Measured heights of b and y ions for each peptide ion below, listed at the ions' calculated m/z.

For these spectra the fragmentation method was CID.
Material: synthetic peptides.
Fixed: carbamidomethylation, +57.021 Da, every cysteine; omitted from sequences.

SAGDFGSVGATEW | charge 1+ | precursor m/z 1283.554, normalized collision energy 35
478.193 3 (b5)
535.215 6 (b6)
563.246 7 (y5)
622.247 6 (b7)
662.314 18 (y6)
721.315 49 (b8)
749.346 13 (y7)
778.337 10 (b9)
806.368 17 (y8)
849.374 32 (b10)
950.421 27 (b11)
953.436 25 (y9)
1068.463 3 (y10)
1079.464 100 (b12)
1125.485 25 (y11)

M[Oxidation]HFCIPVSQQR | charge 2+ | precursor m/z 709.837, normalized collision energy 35
285.102 38 (b2)
303.178 4 (y2)
414.240 6 (y7^2+)
431.236 7 (y3)
432.170 42 (b3)
494.723 1 (b8^2+)
518.268 26 (y4)
558.752 4 (b9^2+)
567.790 4 (y9^2+)
592.201 27 (b4)
617.337 6 (y5)
636.319 18 (y10^2+)
714.389 60 (y6)
802.337 2 (b6)
827.473 31 (y7)
901.406 13 (b7)
987.504 86 (y8)
988.438 41 (b8)
1116.496 5 (b9)
1134.572 100 (y9)
1244.555 4 (b10)
1271.631 2 (y10)

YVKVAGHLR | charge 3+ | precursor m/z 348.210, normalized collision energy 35
175.119 6 (y1)
213.135 11 (y3^2+)
241.645 5 (y4^2+)
263.139 15 (b2)
277.164 9 (y5^2+)
281.173 2 (b5^2+)
288.203 18 (y2)
309.684 4 (b6^2+)
326.698 21 (y6^2+)
378.214 6 (b7^2+)
390.746 100 (y7^2+)
391.234 45 (b3)
425.262 5 (y3)
434.756 4 (b8^2+)
440.280 26 (y8^2+)
482.283 13 (y4)
490.302 2 (b4)
553.320 25 (y5)
561.340 1 (b5)
618.361 2 (b6)
652.389 19 (y6)

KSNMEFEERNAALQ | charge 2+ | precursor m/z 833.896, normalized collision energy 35
260.160 3 (y2)
331.198 1 (y3)
461.218 2 (b4)
590.260 6 (b5)
633.283 3 (b10^2+)
668.801 15 (b11^2+)
672.379 12 (y6)
704.320 31 (b12^2+)
737.329 6 (b6)
760.862 100 (b13^2+)
769.849 12 (y13^2+)
801.421 28 (y7)
866.371 9 (b7)
930.464 12 (y8)
995.414 7 (b8)
1077.532 22 (y9)
1151.515 5 (b9)
1206.575 10 (y10)
1265.558 2 (b10)
1336.595 6 (b11)
1337.615 7 (y11)
1407.632 9 (b12)
1451.658 7 (y12)
1520.716 8 (b13)
1538.690 13 (y13)

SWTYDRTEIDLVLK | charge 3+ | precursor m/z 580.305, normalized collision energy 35
274.119 16 (b2)
375.166 2 (b3)
472.349 1 (y4)
520.228 3 (b8^2+)
543.830 2 (y9^2+)
587.376 1 (y5)
601.343 4 (y10^2+)
682.875 17 (y11^2+)
700.460 3 (y6)
733.398 100 (y12^2+)
796.901 22 (b13^2+)

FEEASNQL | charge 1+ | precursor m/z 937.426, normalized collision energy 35
277.118 2 (b2)
374.203 8 (y3)
406.161 6 (b3)
461.235 12 (y4)
477.198 14 (b4)
532.273 14 (y5)
564.230 8 (b5)
661.315 44 (y6)
678.273 27 (b6)
790.358 5 (y7)
806.332 100 (b7)